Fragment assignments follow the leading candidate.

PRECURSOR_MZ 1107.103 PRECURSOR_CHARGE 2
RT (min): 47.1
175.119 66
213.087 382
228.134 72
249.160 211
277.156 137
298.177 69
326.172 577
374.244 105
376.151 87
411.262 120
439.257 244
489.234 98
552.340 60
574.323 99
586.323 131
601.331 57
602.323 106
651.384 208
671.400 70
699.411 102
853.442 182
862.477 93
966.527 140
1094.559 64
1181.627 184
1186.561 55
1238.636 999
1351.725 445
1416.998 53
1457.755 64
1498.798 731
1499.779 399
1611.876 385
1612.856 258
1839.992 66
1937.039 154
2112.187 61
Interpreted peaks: y1+ at 175.119, y5+ at 651.384, y7+ at 853.442, y8+ at 966.527, y10+ at 1181.627, y11+ at 1238.636, y12+ at 1351.725, y13+ at 1498.798, y14+ at 1611.876, y16+ at 1839.992, y17+ at 1937.039, b2+ at 277.156, b4+ at 489.234, b5+ at 602.323, b7+ at 862.477, a2+ at 249.160, a5+ at 574.323, int. PD at 213.087, int. PDI at 326.172, int. IIF at 374.244, int. YPD at 376.151, int. PDII at 439.257, int. PDIIF at 586.323, int. PDIIFL at 699.411
Ranked matches:
* IYPDIIFLGSQISDSYLLR 99%
Calculated mass: 2212.1780 Da | Intensity explained: 81% | Backbone bonds with an ion: 12 of 18 | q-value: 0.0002 | Observed mass: 2212.191 Da | Order not fixed by the main ion series: I1-Y2, S10-Q11, S13-D14, S15-L18

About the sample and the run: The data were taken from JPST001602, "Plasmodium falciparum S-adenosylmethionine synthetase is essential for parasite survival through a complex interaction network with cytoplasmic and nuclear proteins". Conditions of this sample: organism: Plasmodium falciparum; strain: NF54; extract: streptavidin pull-down of biotinylated proteins; method: nanoLC-MS/MS Orbitrap Exploris 480 DDA positive mode. The enzyme used for digestion was trypsin. Fragmentation: HCD.